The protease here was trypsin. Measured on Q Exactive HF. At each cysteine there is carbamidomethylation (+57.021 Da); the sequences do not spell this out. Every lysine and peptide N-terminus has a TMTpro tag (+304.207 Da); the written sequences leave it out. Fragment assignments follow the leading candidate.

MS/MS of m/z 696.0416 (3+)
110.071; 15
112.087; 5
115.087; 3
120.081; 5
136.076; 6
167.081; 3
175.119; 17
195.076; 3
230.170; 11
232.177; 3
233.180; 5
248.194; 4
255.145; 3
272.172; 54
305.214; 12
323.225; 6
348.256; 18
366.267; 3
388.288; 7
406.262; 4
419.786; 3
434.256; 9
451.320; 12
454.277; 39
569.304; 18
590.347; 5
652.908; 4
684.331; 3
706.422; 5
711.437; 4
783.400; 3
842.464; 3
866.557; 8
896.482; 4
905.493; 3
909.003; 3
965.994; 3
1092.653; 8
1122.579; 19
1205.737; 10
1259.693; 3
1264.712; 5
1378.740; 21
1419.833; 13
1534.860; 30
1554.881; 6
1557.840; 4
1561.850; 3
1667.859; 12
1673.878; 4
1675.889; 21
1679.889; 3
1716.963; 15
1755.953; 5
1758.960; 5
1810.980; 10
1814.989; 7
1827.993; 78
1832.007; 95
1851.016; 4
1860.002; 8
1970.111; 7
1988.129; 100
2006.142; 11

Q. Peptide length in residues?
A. Length: 12 residues.

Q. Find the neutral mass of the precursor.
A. By the relation M = (m/z − 1.00728) × 3, M is 2085.103 Da.

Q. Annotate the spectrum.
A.
y1	175.119
y2	272.172
b1	434.256
b2	866.557
b4	1092.653
b5	1205.737
b6(2+)	652.908
b7	1419.833
b8	1534.860
y2-NH3	255.145
y4-H3PO4	454.277
y5-H3PO4	569.304
y6-H3PO4	684.331
y7-H3PO4	783.400
y8-H3PO4	896.482
y10-H3PO4	1122.579
y11-H3PO4	1554.881
b10-H3PO4	1716.963
a1	406.262
immonium R-NH3	112.087
tag ion	305.214

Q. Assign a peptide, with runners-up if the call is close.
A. EKPELVDDLS(+79.97)PR
Confidence in the match: 99%

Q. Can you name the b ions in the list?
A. b1, b2, b4, b5, b6, b7 and b8.

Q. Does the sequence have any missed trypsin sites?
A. None.

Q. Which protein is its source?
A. Protein piccolo (Pclo, Q9JKS6), residues 1442 to 1453.